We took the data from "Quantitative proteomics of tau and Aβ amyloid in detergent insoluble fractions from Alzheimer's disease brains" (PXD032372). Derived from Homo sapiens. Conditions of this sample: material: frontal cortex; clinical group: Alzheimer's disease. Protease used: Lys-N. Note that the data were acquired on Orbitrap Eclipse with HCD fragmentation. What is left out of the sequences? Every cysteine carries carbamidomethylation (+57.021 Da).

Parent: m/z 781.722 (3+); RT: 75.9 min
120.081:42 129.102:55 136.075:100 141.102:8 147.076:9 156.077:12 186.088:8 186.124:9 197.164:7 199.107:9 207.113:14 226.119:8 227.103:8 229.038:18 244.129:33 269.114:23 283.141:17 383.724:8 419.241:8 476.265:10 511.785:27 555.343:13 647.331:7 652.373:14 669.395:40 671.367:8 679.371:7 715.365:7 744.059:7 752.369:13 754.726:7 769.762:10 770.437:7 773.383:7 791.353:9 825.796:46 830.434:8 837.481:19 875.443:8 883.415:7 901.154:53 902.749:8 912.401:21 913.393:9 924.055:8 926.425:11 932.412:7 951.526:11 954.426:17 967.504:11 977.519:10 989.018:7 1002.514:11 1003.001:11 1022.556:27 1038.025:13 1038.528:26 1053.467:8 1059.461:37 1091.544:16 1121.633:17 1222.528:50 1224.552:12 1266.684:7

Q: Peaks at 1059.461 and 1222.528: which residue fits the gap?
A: The two peaks differ by 163.067; this matches tyrosine (Y), residue mass 163.063.

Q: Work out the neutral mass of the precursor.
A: Subtract 1.00728 from the m/z and multiply the result by 3: 2342.144 Da.

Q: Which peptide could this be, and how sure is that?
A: KAIELNPANAVYFCNRAAAYS [confident]

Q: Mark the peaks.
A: immonium Y 136.075 | y_10 1222.528 | immonium F 120.081 | b_6 669.395 | y_9 1059.461 | b_10(2+) 511.785 | b_10 1022.556 | b_19(2+) M+1 1038.528 | y_2 269.114 | y_8 912.401 | b_8 837.481 | b_11 1121.633 | int NPA 283.141 | b_6-NH3 652.373 | b_19(2+) 1038.025 | y_7 752.369 | b_5 555.343 | b_18(2+) 1002.514 | b_9 951.526 | b_9(2+) 476.265 | b_7(2+) 383.724 | int AN 186.088 | b_8(2+) 419.241 | b_12-H2O 1266.684

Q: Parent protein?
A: Small glutamine-rich tetratricopeptide repeat-containing protein alpha (SGTA, O43765), residues 116 to 136.

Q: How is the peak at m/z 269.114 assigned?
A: m/z 269.114 corresponds to y_2, i.e. the last 2 residues (YS), charge 1+.